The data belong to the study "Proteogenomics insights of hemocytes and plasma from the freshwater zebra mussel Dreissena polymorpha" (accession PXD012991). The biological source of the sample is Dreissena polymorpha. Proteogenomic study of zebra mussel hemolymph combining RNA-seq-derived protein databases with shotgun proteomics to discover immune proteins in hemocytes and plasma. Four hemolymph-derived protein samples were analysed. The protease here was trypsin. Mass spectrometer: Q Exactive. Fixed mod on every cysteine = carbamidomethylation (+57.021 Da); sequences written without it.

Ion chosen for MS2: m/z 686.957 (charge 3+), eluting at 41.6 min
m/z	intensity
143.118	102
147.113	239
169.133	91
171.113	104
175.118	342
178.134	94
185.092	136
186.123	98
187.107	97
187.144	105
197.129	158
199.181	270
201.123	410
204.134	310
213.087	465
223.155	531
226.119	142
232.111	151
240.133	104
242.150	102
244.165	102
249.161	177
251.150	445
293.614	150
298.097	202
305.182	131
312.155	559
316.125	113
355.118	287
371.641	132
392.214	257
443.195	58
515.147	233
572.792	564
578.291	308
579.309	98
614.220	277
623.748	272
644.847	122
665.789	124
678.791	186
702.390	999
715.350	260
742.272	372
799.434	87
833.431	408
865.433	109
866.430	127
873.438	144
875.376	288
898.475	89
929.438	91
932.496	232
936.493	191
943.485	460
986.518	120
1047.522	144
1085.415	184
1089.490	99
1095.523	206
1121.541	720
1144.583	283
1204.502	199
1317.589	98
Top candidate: CGHCVQIDDVCHWSTGK
Match confidence: very strong
Lower-ranked matches: none
Calculated monoisotopic mass: 2057.8506 Da; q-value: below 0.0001; Protein match: Uncharacterized protein (DPMN_091589, A0A9D4R041); Order not fixed by the main ion series: C1-H3
Assigned peaks:
147.113 y1
186.123 y2-H2O
187.107 y2-NH3
204.134 y2
305.182 y3
355.118 b3
371.641 b6^2+
392.214 y4
515.147 b4
578.291 y5
614.220 b5
715.350 y6
742.272 b6
875.376 y7
1085.415 b9
1089.490 y9
1204.502 y10
1317.589 y11